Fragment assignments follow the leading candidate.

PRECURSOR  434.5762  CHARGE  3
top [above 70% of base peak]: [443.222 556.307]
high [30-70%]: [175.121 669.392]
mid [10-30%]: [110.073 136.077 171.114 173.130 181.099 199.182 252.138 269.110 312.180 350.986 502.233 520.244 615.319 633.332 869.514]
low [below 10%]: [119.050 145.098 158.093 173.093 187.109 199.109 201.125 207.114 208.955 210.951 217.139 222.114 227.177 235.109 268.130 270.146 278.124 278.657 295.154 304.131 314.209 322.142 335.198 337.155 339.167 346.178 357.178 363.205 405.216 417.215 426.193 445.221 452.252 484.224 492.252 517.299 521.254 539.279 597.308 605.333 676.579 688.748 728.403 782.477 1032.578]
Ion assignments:
175.121	y1
312.180	y2
443.222	y3
222.114	y3^2
556.307	y4
278.657	y4^2
669.392	y5
335.198	y5^2
782.477	y6
869.514	y7
1032.578	y8
199.109	b2
270.146	b3
520.244	b5
633.332	b6
158.093	y1-NH3
295.154	y2-NH3
426.193	y3-NH3
539.279	y4-NH3
181.099	b2-H2O
252.138	b3-H2O
502.233	b5-H2O
615.319	b6-H2O
728.403	b7-H2O
171.114	a2
492.252	a5
605.333	a6
145.098	int TA-CO
173.093	int TA
173.130	int SL-CO
199.182	int LL-CO
201.125	int SL
207.114	int AY-CO
227.177	int LL
235.109	int AY
269.110	int MH
304.131	int AYS-H2O
314.209	int SLL
322.142	int AYS
110.073	imm(H)
136.077	imm(Y)
Likeliest peptide: PTAYSLLIMHR
How sure: 0.99
PTMs: none
Chemical formula: C59H96N16O15S
Calculated mass: 1300.6962 Da
Mass error: +8.1 ppm
Share of listed intensity explained: 87%
Bond coverage: 9 of 10
Source protein: Amidophosphoribosyltransferase (PPAT, Q06203)
Residues: 181-191

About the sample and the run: Sample origin: Homo sapiens. Fragmented by HCD.